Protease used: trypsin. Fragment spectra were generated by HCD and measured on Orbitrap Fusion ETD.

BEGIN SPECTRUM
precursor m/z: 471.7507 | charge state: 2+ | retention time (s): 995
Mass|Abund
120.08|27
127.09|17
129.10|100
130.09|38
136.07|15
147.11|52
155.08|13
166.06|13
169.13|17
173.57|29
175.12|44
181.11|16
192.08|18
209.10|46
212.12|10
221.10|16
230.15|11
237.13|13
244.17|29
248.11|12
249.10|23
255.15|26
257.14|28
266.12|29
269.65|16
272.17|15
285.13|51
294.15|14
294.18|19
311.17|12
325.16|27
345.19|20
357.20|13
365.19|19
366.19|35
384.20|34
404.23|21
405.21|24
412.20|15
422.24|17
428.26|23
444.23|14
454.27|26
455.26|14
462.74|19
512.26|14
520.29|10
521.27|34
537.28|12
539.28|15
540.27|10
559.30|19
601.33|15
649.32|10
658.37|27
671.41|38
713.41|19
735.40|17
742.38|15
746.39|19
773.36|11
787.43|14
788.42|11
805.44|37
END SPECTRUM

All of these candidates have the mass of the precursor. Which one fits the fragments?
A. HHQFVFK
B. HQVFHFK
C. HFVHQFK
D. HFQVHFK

C, namely HFVHQFK.

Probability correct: 99%
Fragment matches:
  147.11 y_1
  294.18 y_2
  422.24 y_3
  559.30 y_4
  658.37 y_5
  805.44 y_6
  285.13 b_2
  384.20 b_3
  521.27 b_4
  649.32 b_5
  325.16 b_5^2
  129.10 y_1-18
  130.09 y_1-17
  404.23 y_3-18
  405.21 y_3-17
  788.42 y_6-17
  366.19 b_3-18
  257.14 a_2
  462.74 prec-18^2
  365.19 internal-VHQ
  512.26 internal-FVHQ
  120.08 F immonium